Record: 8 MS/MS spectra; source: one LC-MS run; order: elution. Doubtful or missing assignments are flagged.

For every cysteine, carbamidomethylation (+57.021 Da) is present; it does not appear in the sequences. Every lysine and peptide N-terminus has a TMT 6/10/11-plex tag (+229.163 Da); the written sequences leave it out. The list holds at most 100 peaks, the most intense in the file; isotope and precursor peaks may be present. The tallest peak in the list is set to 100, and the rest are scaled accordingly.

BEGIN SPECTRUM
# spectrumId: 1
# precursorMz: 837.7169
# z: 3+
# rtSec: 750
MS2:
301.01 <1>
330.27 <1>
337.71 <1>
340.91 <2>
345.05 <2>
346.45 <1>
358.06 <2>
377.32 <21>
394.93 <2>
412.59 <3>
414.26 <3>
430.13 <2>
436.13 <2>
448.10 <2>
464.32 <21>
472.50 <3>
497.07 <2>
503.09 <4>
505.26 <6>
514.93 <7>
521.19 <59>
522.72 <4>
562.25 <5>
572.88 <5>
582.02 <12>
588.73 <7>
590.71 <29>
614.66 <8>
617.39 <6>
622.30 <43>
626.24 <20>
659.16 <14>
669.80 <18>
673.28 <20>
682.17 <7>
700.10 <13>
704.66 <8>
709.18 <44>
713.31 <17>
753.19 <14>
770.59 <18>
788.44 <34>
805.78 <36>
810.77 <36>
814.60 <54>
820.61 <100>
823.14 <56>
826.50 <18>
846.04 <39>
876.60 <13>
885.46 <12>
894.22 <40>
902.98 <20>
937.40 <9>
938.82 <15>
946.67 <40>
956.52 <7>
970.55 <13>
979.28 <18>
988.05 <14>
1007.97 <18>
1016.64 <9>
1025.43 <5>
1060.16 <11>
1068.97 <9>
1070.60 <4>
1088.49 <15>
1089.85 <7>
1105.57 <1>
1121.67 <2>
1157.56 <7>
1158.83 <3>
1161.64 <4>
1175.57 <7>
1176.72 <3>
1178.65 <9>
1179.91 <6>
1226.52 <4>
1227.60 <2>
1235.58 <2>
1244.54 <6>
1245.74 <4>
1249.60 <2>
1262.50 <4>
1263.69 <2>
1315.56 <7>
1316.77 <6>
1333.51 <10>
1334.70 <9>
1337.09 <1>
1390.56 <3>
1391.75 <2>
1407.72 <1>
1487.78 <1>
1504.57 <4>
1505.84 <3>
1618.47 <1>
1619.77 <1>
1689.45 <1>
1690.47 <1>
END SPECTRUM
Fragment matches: 1121.67 (y9) | 1178.65 (y10) | 1249.60 (y11) | 1088.49 (b8) | 1175.57 (b9) | 1262.50 (b10) | 1333.51 (b11) | 1390.56 (b12) | 1504.57 (b13) | 753.19 (b13++) | 1161.64 (y10-NH3) | 414.26 (b2-NH3) | 682.17 (b4-NH3) | 956.52 (b7-H2O) | 1157.56 (b9-H2O) | 1244.54 (b10-H2O) | 1235.58 (b11-H3PO4) | 1315.56 (b11-H2O) | 876.60 (y7-NH3 or b7-H3PO4) | 1176.72 (b9 isotope) | 1245.74 (b10-H2O isotope) | 1263.69 (b10 isotope) | 1334.70 (b11 isotope) | 1391.75 (b12 isotope)
Possible sequences:
1. NSTS[Phospho]STSNSSAGNNANSTGSK [35%]
2. NSTSS[Phospho]TSNSSAGNNANSTGSK [25%]
3. NS[Phospho]TSSTSNSSAGNNANSTGSK [10%]
4. NST[Phospho]SSTSNSSAGNNANSTGSK [10%]
Same sequence; the site is what is uncertain.

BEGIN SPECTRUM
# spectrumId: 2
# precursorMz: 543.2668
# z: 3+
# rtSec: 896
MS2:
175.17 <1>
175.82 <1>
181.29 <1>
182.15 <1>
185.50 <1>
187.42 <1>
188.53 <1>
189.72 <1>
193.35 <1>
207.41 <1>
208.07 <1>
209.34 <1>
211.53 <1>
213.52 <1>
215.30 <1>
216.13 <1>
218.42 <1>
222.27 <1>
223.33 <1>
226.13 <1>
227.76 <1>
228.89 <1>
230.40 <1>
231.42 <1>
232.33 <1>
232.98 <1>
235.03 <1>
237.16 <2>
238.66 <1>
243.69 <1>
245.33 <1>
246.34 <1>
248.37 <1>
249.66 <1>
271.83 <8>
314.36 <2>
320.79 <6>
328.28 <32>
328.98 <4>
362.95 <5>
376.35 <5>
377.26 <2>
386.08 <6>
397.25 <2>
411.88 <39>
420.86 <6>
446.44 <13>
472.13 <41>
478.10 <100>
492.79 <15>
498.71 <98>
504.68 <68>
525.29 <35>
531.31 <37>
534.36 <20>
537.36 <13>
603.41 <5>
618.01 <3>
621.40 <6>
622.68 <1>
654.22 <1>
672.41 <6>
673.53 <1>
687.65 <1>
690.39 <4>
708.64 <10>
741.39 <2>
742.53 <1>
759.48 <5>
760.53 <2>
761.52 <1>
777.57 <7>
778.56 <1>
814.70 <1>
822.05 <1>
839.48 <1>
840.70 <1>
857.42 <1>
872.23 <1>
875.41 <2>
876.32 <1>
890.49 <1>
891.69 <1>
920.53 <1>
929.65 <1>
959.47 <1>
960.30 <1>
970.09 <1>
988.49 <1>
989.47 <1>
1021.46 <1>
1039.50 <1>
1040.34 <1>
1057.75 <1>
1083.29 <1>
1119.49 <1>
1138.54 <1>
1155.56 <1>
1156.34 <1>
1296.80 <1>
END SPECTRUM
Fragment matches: 376.35 (y1) | 534.36 (y3) | 621.40 (y4) | 708.64 (y5) | 320.79 (b3++) | 504.68 (b6++) | 603.41 (y4-H2O) | 690.39 (y5-H2O) | 777.57 (y6-H3PO4) | 271.83 (b3-H3PO4++) | 328.28 (b4-H3PO4++) | 411.88 (b5-H3PO4++) | 498.71 (b7-H3PO4++) | 618.01 (b9-H2O++) | 525.29 (a2) | 537.36 (prec-H2O+++) | 778.56 (y6-H3PO4 isotope)
Possible sequences:
1. S[Phospho]RSLS[Phospho]SSGTK [45%]
2. SRS[Phospho]LS[Phospho]SSGTK [20%]
3. S[Phospho]RSLSS[Phospho]SGTK [15%]
4. SRS[Phospho]LSS[Phospho]SGTK [10%]
Same sequence; the site is what is uncertain.

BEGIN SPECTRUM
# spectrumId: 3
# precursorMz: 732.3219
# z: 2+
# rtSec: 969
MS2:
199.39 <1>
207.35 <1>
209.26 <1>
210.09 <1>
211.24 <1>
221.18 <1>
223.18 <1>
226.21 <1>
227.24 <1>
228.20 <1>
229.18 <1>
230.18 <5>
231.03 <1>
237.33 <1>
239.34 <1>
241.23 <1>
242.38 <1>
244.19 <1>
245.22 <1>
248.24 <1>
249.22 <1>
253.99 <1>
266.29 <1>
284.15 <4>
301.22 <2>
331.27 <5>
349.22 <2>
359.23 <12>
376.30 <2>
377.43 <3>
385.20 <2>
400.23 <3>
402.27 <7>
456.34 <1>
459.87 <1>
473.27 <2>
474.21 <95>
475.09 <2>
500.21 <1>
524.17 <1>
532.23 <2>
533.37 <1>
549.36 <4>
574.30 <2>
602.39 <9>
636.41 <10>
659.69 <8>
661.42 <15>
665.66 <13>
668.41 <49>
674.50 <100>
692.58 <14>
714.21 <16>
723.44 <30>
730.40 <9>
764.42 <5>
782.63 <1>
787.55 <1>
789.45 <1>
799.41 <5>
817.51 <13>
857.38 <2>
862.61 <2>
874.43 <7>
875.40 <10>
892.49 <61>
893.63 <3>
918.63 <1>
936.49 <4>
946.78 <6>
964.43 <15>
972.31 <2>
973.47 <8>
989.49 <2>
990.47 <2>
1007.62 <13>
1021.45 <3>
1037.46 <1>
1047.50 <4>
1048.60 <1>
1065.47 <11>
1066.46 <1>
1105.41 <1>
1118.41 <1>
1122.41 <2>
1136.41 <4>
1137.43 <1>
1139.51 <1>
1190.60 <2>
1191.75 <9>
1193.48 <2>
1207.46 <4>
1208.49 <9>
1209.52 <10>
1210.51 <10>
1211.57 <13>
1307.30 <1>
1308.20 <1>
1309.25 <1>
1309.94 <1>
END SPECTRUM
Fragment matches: 359.23 (b1) | 474.21 (b2) | 602.39 (b3) | 817.51 (b5) | 964.43 (b6) | 1065.47 (b7) | 1122.41 (b8) | 244.19 (y2-H3PO4) | 301.22 (y3-H3PO4) | 402.27 (y4-H3PO4) | 549.36 (y5-H3PO4) | 636.41 (y6-H3PO4) | 764.42 (y7-H3PO4) | 892.49 (y8-H3PO4) | 973.47 (y8-NH3) | 1007.62 (y9-H3PO4) | 799.41 (b5-H2O) | 1047.50 (b7-H2O) | 331.27 (a1) | 936.49 (a6) | 723.44 (prec-H2O++) | 475.09 (b2 isotope) | 893.63 (y8-H3PO4 isotope) | 1048.60 (b7-H2O isotope) | 1066.46 (b7 isotope)
Possible sequences:
1. EDQQSFTGS[Phospho]R [99%]

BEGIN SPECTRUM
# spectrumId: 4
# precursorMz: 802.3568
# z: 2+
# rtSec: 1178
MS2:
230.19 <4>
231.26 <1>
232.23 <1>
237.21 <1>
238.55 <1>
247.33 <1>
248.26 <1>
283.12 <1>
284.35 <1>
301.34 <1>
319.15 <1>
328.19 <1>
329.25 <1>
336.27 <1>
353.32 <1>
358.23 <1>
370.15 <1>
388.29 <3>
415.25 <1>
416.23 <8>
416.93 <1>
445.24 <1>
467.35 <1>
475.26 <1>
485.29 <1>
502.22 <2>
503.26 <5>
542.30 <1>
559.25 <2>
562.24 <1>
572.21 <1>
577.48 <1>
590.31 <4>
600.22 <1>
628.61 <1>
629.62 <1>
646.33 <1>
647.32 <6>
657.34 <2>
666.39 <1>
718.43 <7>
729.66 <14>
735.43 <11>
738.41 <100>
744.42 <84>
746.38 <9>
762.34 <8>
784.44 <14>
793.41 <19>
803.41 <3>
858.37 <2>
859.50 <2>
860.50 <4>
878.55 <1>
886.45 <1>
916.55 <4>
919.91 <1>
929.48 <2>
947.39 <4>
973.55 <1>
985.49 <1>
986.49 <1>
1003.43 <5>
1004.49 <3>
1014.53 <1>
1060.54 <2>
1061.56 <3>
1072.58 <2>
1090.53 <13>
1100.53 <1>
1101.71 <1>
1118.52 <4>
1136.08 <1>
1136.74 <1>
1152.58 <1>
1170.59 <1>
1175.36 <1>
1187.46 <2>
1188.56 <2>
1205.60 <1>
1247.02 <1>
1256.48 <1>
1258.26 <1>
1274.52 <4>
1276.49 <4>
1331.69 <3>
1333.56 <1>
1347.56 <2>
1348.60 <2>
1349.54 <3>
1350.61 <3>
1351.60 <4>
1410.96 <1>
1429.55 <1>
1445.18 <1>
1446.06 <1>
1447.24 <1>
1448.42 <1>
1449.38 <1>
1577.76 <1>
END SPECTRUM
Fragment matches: 744.42 (y8) | 858.37 (y10) | 416.23 (b1) | 503.26 (b2) | 590.31 (b3) | 647.32 (b4) | 746.38 (b5) | 860.50 (b7) | 947.39 (b8) | 1004.49 (b9) | 1061.56 (b10) | 1118.52 (b11) | 445.24 (y5-H3PO4) | 559.25 (y7-H3PO4) | 916.55 (y12-H3PO4) | 1003.43 (y13-H3PO4) | 1274.52 (b13-H3PO4) | 1331.69 (b14-H3PO4) | 718.43 (a5) | 1090.53 (y14-H3PO4 or a11) | 793.41 (prec-H2O++)
Possible sequences:
1. WSSGVGGSGGGSS[Phospho]GR [80%]
2. WSSGVGGSGGGS[Phospho]SGR [15%]
Same sequence; the site is what is uncertain.

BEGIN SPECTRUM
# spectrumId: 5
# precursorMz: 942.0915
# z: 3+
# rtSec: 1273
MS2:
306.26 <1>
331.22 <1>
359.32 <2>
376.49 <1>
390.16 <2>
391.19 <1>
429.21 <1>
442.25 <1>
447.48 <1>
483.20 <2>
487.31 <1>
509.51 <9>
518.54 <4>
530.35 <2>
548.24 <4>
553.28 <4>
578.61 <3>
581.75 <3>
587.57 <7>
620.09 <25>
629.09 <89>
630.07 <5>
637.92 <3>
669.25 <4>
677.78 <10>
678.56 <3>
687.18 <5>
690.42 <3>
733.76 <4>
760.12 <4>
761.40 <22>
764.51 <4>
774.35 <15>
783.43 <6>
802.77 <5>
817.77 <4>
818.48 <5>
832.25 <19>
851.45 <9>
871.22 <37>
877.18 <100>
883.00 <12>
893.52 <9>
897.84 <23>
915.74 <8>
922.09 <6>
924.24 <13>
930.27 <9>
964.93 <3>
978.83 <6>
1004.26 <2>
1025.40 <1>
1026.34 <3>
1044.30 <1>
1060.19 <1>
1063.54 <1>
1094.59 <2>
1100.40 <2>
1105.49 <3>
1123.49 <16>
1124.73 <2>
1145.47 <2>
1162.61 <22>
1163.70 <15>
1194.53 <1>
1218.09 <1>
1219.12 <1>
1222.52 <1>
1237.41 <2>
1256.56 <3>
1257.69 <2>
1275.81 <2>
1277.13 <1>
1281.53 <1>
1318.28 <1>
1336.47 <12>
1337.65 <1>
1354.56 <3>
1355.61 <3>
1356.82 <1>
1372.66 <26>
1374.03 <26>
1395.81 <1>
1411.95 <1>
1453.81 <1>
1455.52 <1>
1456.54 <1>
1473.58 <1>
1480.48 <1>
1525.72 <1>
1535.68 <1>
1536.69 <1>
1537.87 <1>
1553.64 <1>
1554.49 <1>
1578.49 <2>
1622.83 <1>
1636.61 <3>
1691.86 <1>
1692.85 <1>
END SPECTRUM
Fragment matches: 764.51 (y7) | 851.45 (y8) | 1162.61 (y11) | 581.75 (y11++) | 1275.81 (y12) | 1372.66 (y13) | 687.18 (y13++) | 629.09 (y17+++) | 1026.34 (y18++) | 761.40 (y20+++) | 774.35 (b5) | 832.25 (b12++) | 893.52 (y17-H3PO4++) | 924.24 (b6-NH3) | 587.57 (b9-H3PO4++) | 1354.56 (b10-H3PO4) | 871.22 (b13-H2O++) | 922.09 (b14-H2O++) | 677.78 (b10-H3PO4++ or y13-H2O++) | 1163.70 (y11 isotope)
Possible sequences:
1. EQGTES[Phospho]RSST[Phospho]PLPTISSSAENTR [30%]
2. EQGTESRS[Phospho]ST[Phospho]PLPTISSSAENTR [25%]
3. EQGTESRSS[Phospho]T[Phospho]PLPTISSSAENTR [10%]
4. EQGTES[Phospho]RS[Phospho]STPLPTISSSAENTR [10%]
Same sequence; the site is what is uncertain.

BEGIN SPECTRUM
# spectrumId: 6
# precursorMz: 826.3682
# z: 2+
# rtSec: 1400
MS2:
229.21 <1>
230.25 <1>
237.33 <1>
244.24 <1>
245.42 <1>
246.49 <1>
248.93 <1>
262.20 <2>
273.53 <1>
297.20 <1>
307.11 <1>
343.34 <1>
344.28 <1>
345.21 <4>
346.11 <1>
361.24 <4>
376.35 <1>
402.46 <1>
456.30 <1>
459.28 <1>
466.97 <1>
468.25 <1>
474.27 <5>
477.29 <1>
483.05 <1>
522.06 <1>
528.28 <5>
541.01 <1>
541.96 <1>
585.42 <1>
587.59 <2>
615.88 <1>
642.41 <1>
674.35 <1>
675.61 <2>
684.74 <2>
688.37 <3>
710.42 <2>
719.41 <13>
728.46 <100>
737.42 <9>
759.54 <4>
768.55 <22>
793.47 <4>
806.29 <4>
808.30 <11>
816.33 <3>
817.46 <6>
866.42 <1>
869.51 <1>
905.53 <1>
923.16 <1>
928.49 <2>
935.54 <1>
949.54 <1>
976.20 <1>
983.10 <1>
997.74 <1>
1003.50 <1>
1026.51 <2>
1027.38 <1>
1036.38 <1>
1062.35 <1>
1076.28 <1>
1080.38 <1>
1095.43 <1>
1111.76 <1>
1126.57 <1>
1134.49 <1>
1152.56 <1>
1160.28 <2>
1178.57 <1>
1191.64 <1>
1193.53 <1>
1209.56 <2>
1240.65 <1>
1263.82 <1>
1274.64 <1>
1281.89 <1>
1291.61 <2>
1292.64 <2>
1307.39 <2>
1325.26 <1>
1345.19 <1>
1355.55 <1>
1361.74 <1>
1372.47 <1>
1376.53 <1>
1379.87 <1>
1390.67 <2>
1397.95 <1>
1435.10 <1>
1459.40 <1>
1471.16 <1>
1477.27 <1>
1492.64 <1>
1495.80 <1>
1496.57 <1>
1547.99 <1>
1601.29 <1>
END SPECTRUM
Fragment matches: 361.24 (y3) | 474.27 (y4) | 587.59 (y5) | 688.37 (y6) | 1026.51 (y9) | 345.21 (b1) | 928.49 (y9-H3PO4) | 1152.56 (y11-H3PO4) | 1209.56 (y12-H3PO4) | 528.28 (b4-H3PO4) | 1292.64 (b11-H3PO4) | 817.46 (prec-H2O++) | 1027.38 (y9 isotope)
Possible sequences:
1. DGGS[Phospho]GNS[Phospho]TIIVSR [98%]

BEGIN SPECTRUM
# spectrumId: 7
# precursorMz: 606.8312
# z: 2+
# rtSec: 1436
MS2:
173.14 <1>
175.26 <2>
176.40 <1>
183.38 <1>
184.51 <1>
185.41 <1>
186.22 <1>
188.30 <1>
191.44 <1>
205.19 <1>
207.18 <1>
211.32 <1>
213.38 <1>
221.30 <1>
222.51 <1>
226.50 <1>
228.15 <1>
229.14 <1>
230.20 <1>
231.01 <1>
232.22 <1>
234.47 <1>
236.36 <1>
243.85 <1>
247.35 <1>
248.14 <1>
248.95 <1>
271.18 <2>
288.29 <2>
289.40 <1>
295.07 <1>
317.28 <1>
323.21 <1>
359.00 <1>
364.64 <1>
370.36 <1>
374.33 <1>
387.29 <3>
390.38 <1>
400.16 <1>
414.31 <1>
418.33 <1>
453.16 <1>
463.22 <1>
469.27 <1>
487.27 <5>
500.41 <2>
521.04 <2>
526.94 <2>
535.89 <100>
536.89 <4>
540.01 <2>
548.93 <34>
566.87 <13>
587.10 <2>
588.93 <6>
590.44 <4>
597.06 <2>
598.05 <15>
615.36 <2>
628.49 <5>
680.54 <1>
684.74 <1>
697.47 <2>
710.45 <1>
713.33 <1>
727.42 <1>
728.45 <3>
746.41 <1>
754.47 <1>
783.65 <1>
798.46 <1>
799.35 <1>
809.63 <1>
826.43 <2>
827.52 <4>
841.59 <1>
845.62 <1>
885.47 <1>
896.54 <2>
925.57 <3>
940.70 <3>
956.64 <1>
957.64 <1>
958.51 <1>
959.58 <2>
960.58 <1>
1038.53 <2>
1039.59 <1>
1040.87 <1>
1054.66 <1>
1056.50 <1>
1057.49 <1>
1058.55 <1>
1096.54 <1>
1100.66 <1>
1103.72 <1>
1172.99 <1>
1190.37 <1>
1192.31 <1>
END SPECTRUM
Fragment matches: 175.26 (y1) | 288.29 (y2) | 387.29 (y3) | 628.49 (y5) | 826.43 (b5) | 925.57 (b6) | 1038.53 (b7) | 697.47 (y6-H3PO4) | 487.27 (b3-H3PO4) | 615.36 (b4-H3PO4) | 728.45 (b5-H3PO4) | 827.52 (b6-H3PO4) | 940.70 (b7-H3PO4) | 598.05 (prec-H2O++) | 1039.59 (b7 isotope)
Possible sequences:
1. STS[Phospho]QLVLR [98%]

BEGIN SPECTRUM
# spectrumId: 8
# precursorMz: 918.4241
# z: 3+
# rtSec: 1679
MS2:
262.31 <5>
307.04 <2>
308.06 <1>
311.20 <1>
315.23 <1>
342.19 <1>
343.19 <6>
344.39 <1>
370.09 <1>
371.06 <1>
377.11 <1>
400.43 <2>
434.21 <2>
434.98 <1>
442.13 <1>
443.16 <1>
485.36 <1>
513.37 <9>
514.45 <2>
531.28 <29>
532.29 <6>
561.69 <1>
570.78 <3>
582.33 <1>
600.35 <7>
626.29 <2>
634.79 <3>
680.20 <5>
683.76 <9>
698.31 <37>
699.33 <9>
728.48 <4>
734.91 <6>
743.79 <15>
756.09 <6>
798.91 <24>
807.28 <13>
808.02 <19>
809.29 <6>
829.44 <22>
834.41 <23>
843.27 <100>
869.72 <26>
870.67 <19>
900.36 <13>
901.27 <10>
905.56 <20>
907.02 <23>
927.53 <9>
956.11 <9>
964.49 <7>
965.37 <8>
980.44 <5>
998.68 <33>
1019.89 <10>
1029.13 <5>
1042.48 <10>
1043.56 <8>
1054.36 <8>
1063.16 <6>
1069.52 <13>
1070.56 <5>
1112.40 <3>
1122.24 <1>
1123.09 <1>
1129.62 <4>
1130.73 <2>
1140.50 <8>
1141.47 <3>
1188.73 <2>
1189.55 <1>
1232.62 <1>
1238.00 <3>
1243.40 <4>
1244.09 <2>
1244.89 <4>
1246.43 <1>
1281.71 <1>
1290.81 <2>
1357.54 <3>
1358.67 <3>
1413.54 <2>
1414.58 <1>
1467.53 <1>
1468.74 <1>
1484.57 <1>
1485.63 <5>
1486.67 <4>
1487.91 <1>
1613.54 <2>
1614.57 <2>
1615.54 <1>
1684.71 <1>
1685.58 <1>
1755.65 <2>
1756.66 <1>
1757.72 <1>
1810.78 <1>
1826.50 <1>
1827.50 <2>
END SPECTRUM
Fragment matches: 262.31 (y2) | 531.28 (y5) | 698.31 (y6) | 927.53 (y8) | 998.68 (y9) | 1069.52 (y10) | 1140.50 (y11) | 570.78 (y11++) | 634.79 (y12++) | 756.09 (y14++) | 343.19 (b1) | 400.43 (b2) | 513.37 (b3) | 683.76 (b5) | 1129.62 (b9) | 1485.63 (b12) | 743.79 (b12++) | 843.27 (b14++) | 964.49 (b17++) | 600.35 (y6-H3PO4) | 728.48 (y7-H3PO4) | 809.29 (y7-NH3) | 829.44 (y8-H3PO4) | 900.36 (y9-H3PO4) | 980.44 (y9-H2O) | 869.72 (b15-H2O++) | 1019.89 (b18-H2O++) | 1063.16 (b19-H3PO4++) | 807.28 (b13++ or y16-H3PO4++) | 834.41 (b14-H2O++ or b14-NH3++) | 1042.48 (y11-H3PO4 or b8) | 514.45 (b3 isotope) | 532.29 (y5 isotope) | 699.33 (y6 isotope) | 1070.56 (y10 isotope) | 1130.73 (b9 isotope) | 1141.47 (y11 isotope) | 1486.67 (b12 isotope)
Possible sequences:
1. LGLGLDDESNNQQAAATQS[Phospho]PGDSR [99%]

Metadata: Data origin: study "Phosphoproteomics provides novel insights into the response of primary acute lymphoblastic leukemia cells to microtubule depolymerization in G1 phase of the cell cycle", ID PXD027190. The origin of the sample is Homo sapiens. The sample: strain: ALL-5 primary acute lymphoblastic leukemia cells; material: cells (G1 phase, elutriated); health: acute lymphoblastic leukemia; medium: Iscove's Modified Dulbecco's Medium with supplements; extract: phosphopeptide enriched (TiO2 and Fe-NTA). Digested with trypsin. Data acquired on Orbitrap Fusion Lumos. Expect fragment mass errors of up to 0.5 m/z.